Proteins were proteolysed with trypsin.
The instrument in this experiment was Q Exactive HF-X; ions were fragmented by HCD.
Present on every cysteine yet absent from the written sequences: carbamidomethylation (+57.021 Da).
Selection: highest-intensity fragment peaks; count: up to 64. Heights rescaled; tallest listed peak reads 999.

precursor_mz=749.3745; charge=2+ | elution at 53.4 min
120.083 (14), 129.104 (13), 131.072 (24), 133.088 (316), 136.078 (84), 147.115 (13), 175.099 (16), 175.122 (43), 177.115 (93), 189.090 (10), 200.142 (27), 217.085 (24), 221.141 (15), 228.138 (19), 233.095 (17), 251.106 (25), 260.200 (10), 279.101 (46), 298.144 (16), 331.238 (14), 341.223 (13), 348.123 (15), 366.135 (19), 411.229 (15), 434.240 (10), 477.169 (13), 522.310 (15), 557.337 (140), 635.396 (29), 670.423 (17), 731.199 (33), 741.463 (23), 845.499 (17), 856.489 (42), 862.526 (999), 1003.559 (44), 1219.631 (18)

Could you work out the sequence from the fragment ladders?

Given a precursor m/z of 749.3745 and a charge of 2+, the neutral mass equals 1496.734 Da.

With water plus a proton (19.018) as the starting point, the y ladder from the C-terminus reads:
y1 147.115: +128.097 = K
y2 260.200: +113.085 = L/I
y3 331.238: +71.038 = A
y5 557.337: +226.099 = a gap consistent with E + P
y6 670.423: +113.086 = L/I
y7 741.463: +71.040 = A
y8 856.489: +115.026 = D
y9 1003.559: +147.070 = F
y11 1219.631: +216.072 = a gap consistent with D + T, or E + S
Whole peptide (MH+) minus the last y ion: 278.11 = a gap consistent with F + M

b series, read from the N-terminus, starting from a proton (1.007):
b2 279.101: +278.094 = a gap consistent with D + Y, or F + M, or M + M(+15.99)
b3 366.135: +87.034 = S

Joining the ladders at b 366.135 and y 1003.559: 129.06 = E

The steps fix <gap 278.094>SEFDAL<gap 226.099>ALK, where a mass stands for residues that they leave open. Read L as L or I.

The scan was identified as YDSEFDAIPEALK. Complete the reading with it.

YD accounts for the 278.094 gap (calc. 278.090).
PE accounts for the 226.099 gap (calc. 226.095).
Peptide mass: 1496.703 Da (calculated).

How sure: 0.90
Fragment assignments: 120.083 immonium F, 129.104 y1-H2O, 136.078 immonium Y, 147.115 y1, 251.106 a2, 260.200 y2, 279.101 b2, 298.144 int PEA, 331.238 y3, 348.123 b3-H2O, 366.135 b3, 411.229 int AIPE, 477.169 b4-H2O, 557.337 y5, 670.423 y6, 741.463 y7, 856.489 y8, 1003.559 y9, 1219.631 y11